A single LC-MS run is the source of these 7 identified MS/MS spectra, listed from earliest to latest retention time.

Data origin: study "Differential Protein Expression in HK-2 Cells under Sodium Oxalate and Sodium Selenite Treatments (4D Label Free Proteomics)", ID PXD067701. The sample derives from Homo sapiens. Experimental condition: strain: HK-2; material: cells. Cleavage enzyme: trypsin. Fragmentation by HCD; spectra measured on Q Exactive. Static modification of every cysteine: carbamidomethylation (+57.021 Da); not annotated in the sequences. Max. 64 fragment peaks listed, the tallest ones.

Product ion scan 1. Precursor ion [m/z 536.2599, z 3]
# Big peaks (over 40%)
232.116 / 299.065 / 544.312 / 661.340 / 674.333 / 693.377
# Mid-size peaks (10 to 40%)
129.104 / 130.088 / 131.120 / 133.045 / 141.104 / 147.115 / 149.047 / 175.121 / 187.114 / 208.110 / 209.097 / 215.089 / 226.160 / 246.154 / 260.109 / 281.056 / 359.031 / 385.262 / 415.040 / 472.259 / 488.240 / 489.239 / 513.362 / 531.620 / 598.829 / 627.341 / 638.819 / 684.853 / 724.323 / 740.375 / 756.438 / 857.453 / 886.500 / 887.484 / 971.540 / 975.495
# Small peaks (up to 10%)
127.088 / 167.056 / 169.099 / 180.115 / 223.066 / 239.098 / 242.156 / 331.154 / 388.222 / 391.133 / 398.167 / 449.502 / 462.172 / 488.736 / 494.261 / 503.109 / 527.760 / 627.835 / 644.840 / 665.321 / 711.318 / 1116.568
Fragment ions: y1 147.115, y6 661.340, y8 886.500, y9++ 494.261, y10 1116.568, y11++ 638.819, y12++ 674.333, b2 260.109, y1-H2O 129.104, y1-NH3 130.088, y12-H2O++ 665.321, a1 133.045, a2 232.116
Assignment: CVACETPKPGTCVK
Probability correct: 0.90

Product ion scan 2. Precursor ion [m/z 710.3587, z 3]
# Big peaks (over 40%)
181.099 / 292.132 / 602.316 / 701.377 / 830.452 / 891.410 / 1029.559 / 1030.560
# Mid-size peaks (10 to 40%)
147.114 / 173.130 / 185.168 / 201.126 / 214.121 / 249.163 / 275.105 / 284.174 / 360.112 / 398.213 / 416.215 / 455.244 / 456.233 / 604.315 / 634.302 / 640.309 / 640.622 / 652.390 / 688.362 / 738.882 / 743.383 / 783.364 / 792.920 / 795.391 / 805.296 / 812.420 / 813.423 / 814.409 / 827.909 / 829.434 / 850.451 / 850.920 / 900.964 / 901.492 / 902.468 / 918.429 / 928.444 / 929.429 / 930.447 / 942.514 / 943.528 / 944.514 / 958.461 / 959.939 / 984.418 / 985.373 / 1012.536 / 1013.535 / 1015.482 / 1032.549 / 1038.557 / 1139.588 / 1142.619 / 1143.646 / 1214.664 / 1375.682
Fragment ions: y8 901.492, y9 1038.557, y13++ 743.383, y14++ 792.920, y16++ 900.964, y17++ 958.461, y18++ 1015.482, b2 214.121
Assignment: VNDTDVTNMTHTDAVNLLR
Probability correct: 0.90

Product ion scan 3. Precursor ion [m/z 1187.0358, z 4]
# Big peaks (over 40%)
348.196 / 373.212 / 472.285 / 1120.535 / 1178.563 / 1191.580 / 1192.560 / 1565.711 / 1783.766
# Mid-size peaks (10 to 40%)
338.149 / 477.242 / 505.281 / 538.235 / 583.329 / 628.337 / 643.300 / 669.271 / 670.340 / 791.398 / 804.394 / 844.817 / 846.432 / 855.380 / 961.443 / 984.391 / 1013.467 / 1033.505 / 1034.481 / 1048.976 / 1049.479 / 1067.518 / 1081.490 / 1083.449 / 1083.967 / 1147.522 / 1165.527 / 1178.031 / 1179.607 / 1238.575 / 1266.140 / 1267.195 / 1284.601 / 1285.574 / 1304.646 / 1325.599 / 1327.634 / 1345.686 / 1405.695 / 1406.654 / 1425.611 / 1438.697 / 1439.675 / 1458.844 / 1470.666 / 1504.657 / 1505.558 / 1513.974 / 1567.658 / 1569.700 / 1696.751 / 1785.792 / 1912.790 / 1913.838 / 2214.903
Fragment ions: y3 373.212, y4 472.285, y8 846.432, y9 961.443, y10 1147.522, y11 1284.601, y12 1470.666, b3 338.149, b5 538.235, b6 669.271, b8 984.391, b9 1083.449, b12 1504.657, y6-H2O 670.340, y13-H2O 1565.711, b15-NH3 1785.792
Assignment: AHEAEMWEVHFHPSNPEHLFTCSEDGSLWHWDASTDVPEK
Probability correct: 0.90
Probable second peptide in the scan: YLALESMCTLASSEFSHEAVK/2 at m/z 1187.08, with b3 348.196, y9 1033.505, y10 1120.535, y11 1191.580

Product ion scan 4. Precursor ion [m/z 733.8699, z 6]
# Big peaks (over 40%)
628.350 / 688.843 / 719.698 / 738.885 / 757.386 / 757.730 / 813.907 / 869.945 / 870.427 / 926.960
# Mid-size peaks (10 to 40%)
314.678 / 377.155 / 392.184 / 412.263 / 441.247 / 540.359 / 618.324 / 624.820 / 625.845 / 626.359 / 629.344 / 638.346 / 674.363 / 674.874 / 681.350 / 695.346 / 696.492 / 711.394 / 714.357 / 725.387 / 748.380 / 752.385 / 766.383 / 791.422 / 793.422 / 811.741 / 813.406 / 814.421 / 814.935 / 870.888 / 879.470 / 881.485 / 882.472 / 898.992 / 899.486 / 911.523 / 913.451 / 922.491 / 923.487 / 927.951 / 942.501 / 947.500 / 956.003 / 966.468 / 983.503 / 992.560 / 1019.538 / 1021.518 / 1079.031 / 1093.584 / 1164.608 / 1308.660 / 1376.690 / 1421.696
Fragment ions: y4 412.263, y5 540.359, y8 881.485, y8++ 441.247, y12 1376.690, y12++ 688.843, y14++ 813.907, y17++ 956.003, y18++ 1021.518, y18+++ 681.350, y19++ 1079.031, y19+++ 719.698, y20+++ 757.386, y21+++ 811.741, b9 922.491, b12++ 624.820, b13++ 674.363, b14++ 738.885, b16++ 869.945, b17++ 926.960, b18++ 983.503, y6-NH3 638.346, y13-H2O++ 748.380, y17-NH3++ 947.500, internal YLD 392.184, b9 isotope 923.487
Assignment: IPVDASKPNPNDVEFDNLYLDMNGIIHPCTHPEDKPAPK
Probability correct: 0.90

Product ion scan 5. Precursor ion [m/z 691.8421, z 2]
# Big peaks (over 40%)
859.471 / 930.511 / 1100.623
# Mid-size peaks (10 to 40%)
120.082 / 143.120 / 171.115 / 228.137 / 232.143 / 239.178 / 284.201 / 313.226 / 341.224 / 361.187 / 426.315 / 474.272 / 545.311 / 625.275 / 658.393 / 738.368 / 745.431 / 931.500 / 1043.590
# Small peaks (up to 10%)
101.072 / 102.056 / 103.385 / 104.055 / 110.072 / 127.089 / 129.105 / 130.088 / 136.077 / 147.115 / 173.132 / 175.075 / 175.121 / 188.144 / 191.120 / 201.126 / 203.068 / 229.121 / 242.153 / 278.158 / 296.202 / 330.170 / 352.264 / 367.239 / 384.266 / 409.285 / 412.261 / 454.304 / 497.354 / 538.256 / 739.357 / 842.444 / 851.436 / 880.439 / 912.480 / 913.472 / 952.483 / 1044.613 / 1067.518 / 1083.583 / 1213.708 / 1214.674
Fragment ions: y1 147.115, y2 278.158, y5 625.275, y6 738.368, y7 851.436, y8 952.483, y9 1067.518, b2 203.068, y1-H2O 129.105, y1-NH3 130.088, a2 175.075, imm(E) 102.056, imm(M) 104.055
Assignment: SDLDTLLSMEMK
Probability correct: 0.90

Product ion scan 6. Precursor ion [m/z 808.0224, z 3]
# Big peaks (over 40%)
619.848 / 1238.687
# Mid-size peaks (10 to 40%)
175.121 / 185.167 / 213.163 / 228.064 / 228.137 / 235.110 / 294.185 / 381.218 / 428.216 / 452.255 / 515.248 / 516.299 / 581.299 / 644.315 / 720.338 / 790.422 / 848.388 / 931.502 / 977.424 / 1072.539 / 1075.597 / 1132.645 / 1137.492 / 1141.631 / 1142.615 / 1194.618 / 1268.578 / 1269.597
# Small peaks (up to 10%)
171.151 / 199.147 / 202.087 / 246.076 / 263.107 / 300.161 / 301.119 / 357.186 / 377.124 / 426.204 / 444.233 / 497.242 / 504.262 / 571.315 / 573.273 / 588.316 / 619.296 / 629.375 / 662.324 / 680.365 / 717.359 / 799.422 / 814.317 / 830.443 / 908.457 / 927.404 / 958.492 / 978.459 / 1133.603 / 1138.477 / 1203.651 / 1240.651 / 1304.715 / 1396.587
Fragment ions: y1 175.121, y4 504.262, y5 619.296, y6 720.338, y7 848.388, y8 977.424, y11 1396.587, b6 814.317, b7 927.404, b9-NH3 1137.492
Assignment: YCDFDILVQMCEQTDNQSR
Probability correct: 0.90

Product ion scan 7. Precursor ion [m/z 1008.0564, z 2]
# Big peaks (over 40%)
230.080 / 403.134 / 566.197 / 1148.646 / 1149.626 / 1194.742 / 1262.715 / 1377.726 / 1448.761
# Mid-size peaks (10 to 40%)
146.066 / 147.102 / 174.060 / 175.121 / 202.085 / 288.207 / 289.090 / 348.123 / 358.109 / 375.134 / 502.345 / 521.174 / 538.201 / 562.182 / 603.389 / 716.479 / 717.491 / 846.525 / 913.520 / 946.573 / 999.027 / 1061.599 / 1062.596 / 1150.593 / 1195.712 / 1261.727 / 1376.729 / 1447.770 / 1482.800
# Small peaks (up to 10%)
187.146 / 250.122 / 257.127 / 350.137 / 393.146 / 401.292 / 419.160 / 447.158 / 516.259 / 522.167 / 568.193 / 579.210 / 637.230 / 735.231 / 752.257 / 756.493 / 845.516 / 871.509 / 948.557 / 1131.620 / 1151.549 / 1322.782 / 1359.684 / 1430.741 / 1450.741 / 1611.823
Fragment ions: y1 175.121, y2 288.207, y8 871.509, y11 1194.742, y12 1322.782, b2 257.127
Assignment: QQYLCQPLLDAVLANIR
Probability correct: 0.90